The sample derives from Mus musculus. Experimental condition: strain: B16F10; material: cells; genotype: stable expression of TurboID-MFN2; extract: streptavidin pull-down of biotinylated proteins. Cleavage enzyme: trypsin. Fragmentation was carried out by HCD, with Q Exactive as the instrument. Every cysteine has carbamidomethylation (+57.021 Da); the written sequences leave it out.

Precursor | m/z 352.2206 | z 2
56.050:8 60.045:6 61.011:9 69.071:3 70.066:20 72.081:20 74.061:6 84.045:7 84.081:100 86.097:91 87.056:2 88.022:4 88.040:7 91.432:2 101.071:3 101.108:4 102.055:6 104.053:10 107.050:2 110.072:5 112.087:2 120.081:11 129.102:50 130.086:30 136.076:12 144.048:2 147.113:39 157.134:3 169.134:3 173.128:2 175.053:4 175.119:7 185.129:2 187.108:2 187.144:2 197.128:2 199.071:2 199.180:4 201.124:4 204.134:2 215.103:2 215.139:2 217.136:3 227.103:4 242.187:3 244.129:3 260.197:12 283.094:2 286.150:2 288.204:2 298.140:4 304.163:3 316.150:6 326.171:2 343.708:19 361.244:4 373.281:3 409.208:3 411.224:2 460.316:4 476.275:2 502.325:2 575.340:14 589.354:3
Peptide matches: {"SVGSLLK": "30%", "SVGSIIK": "30%", "SVGSILK": "30%"}
Neutral mass: 702.427 Da
Fragment matches (top candidate): 60.045 -> a1, 72.081 -> imm(V), 84.081 -> imm(K-NH3), 86.097 -> imm(L/I), 101.108 -> imm(K), 129.102 -> y1-H2O, 130.086 -> y1-NH3, 147.113 -> y1, 187.108 -> b2, 242.187 -> y2-H2O, 244.129 -> b3, 260.197 -> y2, 343.708 -> parent-NH3²⁺, 373.281 -> y3, 460.316 -> y4